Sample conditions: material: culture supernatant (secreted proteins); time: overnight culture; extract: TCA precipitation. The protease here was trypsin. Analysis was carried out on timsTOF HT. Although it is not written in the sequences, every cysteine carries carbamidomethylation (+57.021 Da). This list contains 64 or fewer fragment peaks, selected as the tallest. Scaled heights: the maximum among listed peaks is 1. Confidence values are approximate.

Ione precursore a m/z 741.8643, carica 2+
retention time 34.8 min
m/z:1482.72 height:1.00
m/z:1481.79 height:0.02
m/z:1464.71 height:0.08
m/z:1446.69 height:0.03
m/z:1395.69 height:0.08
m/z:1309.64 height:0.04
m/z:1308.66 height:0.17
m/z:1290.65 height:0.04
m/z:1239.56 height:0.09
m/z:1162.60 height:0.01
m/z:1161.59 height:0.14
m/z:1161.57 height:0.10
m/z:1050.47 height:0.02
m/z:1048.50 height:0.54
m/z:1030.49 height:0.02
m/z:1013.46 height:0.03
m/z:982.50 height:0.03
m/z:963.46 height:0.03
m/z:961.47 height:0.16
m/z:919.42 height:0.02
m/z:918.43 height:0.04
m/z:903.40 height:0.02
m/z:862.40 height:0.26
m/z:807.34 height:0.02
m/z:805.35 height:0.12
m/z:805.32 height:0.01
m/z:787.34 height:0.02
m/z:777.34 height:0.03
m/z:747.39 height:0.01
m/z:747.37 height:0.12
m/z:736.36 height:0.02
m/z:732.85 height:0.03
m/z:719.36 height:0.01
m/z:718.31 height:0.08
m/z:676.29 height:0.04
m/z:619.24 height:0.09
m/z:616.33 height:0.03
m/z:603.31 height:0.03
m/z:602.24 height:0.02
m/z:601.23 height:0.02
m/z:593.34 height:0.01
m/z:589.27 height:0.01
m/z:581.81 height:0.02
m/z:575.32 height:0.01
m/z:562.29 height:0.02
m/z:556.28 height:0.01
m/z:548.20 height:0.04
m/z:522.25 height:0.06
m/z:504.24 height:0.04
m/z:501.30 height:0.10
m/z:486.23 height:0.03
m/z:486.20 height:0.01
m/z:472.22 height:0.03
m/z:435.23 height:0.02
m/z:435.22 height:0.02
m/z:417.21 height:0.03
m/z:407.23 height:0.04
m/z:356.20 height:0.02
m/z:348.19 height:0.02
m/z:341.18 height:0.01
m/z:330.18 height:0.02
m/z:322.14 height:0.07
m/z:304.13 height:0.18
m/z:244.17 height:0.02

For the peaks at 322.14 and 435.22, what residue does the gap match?
A gap of 113.08 fits leucine or isoleucine (L/I), residue mass 113.08.

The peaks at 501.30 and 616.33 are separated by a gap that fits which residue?
Gap of 115.03 observed, consistent with residue mass 115.03 for aspartate (D).

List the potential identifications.
SSFLSVDMDKEPK
Confidence: confident, 99%

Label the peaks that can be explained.
244.17 y2
304.13 b3-H2O
322.14 b3
330.18 internal SFL-H2O
348.19 internal SFL
407.23 a4
417.21 b4-H2O
435.22 b4
501.30 y4
504.24 b5-H2O
522.25 b5
603.31 b6-H2O
616.33 y5
732.85 precursor-H2O 2+
736.36 b7
747.37 y6
862.40 y7
961.47 y8
1030.49 y9-H2O
1048.50 y9
1161.59 y10
1239.56 b11
1290.65 y11-H2O
1308.66 y11
1395.69 y12
1482.72 precursor

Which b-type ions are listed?
b3, b4, b5, b7 and b11.

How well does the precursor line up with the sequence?
The m/z should be 741.8609 in theory, so the error is +4.6 ppm.

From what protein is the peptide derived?
Protease complex subunit PrcB family protein (D1632_14570, A0A3M7L7Q8), residues 61 to 73.

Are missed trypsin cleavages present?
1, namely after K10.